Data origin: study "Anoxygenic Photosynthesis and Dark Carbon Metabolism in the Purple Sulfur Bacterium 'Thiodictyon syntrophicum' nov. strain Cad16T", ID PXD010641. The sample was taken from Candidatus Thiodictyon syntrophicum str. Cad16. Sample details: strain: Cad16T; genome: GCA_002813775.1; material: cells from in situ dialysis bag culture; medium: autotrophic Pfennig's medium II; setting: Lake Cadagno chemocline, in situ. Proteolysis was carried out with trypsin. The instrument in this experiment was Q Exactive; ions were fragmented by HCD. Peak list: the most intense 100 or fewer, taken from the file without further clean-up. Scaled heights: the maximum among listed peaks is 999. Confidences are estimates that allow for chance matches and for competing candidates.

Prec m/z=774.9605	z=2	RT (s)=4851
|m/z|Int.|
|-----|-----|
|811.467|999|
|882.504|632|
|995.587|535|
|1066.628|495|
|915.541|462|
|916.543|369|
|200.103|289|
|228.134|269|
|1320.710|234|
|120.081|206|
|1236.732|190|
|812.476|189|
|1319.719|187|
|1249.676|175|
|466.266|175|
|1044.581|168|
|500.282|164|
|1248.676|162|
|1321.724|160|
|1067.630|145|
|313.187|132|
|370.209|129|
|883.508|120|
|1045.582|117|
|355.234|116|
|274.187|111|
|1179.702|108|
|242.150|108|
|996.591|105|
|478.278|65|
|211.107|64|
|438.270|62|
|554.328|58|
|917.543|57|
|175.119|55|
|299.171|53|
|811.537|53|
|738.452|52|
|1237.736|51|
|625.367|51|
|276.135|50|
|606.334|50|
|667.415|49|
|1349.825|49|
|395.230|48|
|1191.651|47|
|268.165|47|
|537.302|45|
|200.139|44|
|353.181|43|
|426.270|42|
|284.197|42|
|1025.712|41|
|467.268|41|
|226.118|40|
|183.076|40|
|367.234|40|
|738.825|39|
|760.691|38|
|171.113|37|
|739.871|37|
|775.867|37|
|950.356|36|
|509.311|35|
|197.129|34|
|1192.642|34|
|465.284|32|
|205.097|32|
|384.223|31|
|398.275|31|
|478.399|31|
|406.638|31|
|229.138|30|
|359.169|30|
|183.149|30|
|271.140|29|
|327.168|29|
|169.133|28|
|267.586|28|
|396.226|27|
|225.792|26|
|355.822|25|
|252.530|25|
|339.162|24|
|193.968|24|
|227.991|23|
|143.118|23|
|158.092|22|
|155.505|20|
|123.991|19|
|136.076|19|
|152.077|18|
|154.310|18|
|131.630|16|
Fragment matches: 175.119 y1 +R, 274.187 y2 +V, 500.282 y4 +PE, 811.467 y7 +PLT, 882.504 y8 +A, 995.587 y9 +L, 1066.628 y10 +A, 1179.702 y11 +L, 1236.732 y12 +G, 1349.825 y13 +L, 200.103 b2 +AQ, 313.187 b3 +L, 370.209 b4 +G, 554.328 b6 +LA, 667.415 b7 +L, 738.452 b8 +A, 158.092 y1-NH3, 183.076 b2-NH3, 353.181 b4-NH3, 465.284 b5-H2O, 466.266 b5-NH3, 537.302 b6-NH3, 143.118 int LG-CO, 171.113 int LG, 242.150 int QL, 284.197 int LGL, 299.171 int QLG, 355.234 int LGLA, 467.268 b5-NH3 M+1, 812.476 y7 M+1, 883.508 y8 M+1, 996.591 y9 M+1, 1067.630 y10 M+1, 1237.736 y12 M+1
Plausible peptides:
- AQLGLALAPLTPEVR [99%]
Modifications: none | Molecular formula: C70H121N19O20 | Monoisotopic mass: 1547.9035 Da | Precursor error: +1.9 ppm | Share of listed intensity explained: 56% | Protein match: Probable periplasmic serine endoprotease DegP-like (THSYN_08135, A0A2K8U794) | Taxon: Candidatus Thiodictyon | Neutral mass: 1547.906 Da